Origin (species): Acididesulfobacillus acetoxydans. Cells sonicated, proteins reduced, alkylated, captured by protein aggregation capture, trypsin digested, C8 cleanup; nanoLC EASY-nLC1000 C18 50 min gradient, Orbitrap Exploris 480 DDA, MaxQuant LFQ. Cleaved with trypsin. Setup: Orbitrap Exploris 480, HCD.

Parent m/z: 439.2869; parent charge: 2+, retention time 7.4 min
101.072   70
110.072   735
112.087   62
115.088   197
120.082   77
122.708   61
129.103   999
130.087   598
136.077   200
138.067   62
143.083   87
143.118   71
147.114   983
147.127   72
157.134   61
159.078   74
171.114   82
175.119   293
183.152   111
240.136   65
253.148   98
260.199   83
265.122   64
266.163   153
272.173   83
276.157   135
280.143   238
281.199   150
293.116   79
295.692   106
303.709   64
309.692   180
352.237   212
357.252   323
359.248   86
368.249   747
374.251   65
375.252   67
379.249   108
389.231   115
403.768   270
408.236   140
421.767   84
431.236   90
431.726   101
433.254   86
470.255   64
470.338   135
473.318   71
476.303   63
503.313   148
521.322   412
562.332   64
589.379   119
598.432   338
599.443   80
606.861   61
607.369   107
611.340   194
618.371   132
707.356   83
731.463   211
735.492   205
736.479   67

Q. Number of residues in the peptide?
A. The peptide has 8 residues.

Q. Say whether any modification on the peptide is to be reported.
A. None.

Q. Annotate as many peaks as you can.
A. 110.072: imm H; 115.088: a2; 129.103: y1-18; 130.087: y1-17; 143.083: b2; 147.114: y1; 260.199: y2; 266.163: int. HK; 280.143: b3; 309.692: b6^2; 357.252: y3; 368.249: y6^2; 379.249: int. HKL; 403.768: y7^2; 408.236: b4; 470.338: y4; 476.303: int. HKLP; 503.313: b5-18; 521.322: b5; 598.432: y5; 618.371: b6; 731.463: b7; 735.492: y6

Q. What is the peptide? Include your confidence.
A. {"AAHKLPIK": 0.99}

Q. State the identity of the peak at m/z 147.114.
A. m/z 147.114 is assigned as y1, that is, the last residue (K), charge 1+.

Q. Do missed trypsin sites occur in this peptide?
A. 1 skipped, after K4.

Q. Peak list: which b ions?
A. b2, b3, b4, b5, b6 and b7.